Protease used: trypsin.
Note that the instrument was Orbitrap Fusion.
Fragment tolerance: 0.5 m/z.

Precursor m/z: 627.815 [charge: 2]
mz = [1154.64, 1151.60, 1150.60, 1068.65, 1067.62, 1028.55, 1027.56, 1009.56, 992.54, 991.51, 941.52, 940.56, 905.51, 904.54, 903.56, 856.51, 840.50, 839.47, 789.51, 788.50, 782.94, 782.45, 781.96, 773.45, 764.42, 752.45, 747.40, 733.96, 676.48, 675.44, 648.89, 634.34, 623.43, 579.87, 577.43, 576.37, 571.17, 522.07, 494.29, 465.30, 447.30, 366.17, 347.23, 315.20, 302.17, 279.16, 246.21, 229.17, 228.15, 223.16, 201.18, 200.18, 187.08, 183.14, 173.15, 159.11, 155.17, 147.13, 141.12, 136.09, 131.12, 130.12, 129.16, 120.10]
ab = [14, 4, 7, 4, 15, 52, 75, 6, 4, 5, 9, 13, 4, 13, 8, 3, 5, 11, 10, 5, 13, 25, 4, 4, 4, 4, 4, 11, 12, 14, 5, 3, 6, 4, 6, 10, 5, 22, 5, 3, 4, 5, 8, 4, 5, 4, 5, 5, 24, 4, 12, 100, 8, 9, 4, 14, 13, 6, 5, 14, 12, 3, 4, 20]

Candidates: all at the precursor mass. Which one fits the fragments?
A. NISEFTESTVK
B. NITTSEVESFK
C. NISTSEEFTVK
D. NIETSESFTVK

C.

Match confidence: confident
Annotated peaks:
120.10	F immonium
129.16	y1-H2O
147.13	y1
200.18	a2
228.15	b2
246.21	y2
315.20	b3
347.23	y3
494.29	y4
623.43	y5
752.45	y6
839.47	y7
840.50	y7+i
940.56	y8
941.52	y8+i
991.51	b9-H2O
1027.56	y9
1028.55	y9+i